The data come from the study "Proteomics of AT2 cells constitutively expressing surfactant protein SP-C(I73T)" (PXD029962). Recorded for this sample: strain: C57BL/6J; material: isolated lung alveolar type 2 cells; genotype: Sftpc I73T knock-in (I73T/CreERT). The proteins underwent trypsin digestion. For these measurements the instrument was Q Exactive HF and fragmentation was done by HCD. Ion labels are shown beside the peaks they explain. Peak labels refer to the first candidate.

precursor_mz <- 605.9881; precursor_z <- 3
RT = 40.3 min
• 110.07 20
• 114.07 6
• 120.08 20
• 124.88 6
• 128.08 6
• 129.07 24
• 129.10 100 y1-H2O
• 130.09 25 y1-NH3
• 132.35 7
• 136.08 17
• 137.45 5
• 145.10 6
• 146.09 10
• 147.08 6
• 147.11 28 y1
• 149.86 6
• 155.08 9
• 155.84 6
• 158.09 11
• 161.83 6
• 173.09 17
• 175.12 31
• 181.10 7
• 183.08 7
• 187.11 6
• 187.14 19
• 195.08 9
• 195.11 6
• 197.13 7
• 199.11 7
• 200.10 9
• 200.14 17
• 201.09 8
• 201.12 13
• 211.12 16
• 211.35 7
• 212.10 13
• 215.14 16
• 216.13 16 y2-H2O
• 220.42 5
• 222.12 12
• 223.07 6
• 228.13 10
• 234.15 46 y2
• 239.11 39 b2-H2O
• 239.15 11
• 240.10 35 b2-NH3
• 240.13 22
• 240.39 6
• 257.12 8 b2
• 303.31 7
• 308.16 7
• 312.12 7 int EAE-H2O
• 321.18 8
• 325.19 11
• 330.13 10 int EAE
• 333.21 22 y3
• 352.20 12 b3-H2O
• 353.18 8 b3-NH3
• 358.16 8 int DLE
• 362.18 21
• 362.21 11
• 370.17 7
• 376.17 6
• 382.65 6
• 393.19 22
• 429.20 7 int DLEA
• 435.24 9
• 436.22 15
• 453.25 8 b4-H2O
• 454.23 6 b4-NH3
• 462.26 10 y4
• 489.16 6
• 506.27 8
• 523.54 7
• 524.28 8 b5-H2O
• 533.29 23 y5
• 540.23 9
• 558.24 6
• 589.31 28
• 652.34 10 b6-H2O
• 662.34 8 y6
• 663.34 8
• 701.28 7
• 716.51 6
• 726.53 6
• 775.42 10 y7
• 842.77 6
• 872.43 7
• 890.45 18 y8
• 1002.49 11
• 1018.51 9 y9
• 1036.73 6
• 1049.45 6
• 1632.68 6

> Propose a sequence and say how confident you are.
QQITAQKQDLEAEVSK (secure)

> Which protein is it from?
Protein diaphanous homolog 1 (Diaph1, O08808), residues 519 to 534.